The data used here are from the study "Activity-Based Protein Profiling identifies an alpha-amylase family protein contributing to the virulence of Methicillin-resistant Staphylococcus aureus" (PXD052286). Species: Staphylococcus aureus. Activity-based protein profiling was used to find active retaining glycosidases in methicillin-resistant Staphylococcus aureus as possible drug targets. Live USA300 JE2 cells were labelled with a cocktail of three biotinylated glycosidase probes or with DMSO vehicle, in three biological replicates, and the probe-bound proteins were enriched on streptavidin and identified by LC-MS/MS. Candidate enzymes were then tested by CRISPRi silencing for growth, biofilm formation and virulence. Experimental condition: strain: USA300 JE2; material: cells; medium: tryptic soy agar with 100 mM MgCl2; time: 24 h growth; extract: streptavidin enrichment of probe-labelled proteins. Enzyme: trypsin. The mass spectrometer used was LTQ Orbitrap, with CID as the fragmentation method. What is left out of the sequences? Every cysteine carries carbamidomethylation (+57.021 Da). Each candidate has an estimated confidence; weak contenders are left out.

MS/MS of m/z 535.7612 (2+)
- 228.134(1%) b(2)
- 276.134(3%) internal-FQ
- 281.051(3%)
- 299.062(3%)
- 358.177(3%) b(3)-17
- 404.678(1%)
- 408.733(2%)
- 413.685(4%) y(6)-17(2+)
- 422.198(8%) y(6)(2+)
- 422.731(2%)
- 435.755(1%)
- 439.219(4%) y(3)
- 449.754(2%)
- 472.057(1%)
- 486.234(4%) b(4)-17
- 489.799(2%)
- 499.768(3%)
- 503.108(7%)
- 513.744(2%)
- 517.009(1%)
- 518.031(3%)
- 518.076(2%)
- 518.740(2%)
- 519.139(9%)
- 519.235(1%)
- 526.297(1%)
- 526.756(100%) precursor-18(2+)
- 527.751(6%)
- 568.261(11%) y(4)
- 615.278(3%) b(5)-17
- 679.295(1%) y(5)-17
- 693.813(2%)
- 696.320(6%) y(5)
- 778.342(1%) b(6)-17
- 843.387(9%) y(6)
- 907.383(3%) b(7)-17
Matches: {"QVFQEYEK": "almost certain, 99%"}
Molecular formula: C49H71N11O16 | Calculated mass: 1069.5080 Da | Mass error: -0.2 ppm | Explained intensity: 74% | Backbone bonds with an ion: 4 of 7 | Precursor neutral mass: 1069.508 Da